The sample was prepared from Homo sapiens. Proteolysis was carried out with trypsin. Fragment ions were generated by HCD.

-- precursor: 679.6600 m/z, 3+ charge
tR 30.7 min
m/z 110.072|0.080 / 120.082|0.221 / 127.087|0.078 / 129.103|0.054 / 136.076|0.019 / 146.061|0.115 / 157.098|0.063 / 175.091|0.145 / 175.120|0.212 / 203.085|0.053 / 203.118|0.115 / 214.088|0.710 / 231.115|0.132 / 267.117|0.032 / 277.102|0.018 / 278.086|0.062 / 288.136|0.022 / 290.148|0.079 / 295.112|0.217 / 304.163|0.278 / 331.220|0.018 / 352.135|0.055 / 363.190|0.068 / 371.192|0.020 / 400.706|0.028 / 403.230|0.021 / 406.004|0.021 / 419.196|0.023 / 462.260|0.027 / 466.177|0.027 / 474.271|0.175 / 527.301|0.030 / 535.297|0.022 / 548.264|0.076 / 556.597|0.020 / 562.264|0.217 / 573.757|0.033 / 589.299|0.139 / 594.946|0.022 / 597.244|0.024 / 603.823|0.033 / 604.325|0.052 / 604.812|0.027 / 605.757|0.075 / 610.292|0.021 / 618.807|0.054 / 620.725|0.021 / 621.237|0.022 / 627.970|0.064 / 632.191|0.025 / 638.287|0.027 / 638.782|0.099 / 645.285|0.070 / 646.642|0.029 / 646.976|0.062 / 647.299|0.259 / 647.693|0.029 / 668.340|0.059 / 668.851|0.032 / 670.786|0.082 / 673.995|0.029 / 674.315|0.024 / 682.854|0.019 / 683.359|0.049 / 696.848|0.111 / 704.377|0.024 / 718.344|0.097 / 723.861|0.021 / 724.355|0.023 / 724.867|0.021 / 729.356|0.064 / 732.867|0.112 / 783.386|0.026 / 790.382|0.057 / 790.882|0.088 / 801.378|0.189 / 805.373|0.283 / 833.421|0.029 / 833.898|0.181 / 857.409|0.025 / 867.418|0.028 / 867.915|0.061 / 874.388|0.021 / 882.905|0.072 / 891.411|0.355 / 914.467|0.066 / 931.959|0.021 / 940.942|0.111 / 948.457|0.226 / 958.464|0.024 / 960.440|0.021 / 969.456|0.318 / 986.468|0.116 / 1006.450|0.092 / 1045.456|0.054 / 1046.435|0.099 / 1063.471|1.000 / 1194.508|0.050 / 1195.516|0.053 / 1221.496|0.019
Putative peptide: VGVDSDQ[Deamidated]EHLGVPENERR - strong
Modifications: deamidation on Q7 | Theoretical neutral mass: 2035.9559 Da | Protein match: Sodium/hydrogen exchanger 6 (SLC9A6, Q92581) | Location: 540-557 | Neutral mass: 2035.958 Da | Residues whose order the peaks leave open: L10-V12, P13-E16
Explained peaks:
- imm H, 110.072
- a2, 129.103
- b2, 157.098
- y1, 175.120
- y2, 331.220
- b4, 371.192
- y6^2+, 400.706
- y9^2+, 535.297
- y10^2+, 603.823
- b12-H2O^2+, 610.292
- y17^3+, 646.642
- y17^3+ 13C, 646.976
- y11^2+, 668.340
- y12-H2O^2+, 723.861
- y12-NH3^2+, 724.355
- y12^2+, 732.867
- y6-NH3, 783.386
- y13^2+, 790.382
- y13^2+ 13C, 790.882
- y14^2+, 833.898
- y15-NH3^2+, 882.905
- y15^2+, 891.411
- y16^2+, 940.942
- y17^2+, 969.456
- b10-H2O, 1063.471
Apparently also in the isolation window: FM[Oxidation]GNSSEDALDR [z=2] - y2 290.148, b2 295.112, b3 352.135, y3 403.230, b4 466.177, y4 474.271, y5 589.299, y6 718.344, y7 805.373, y9 1006.450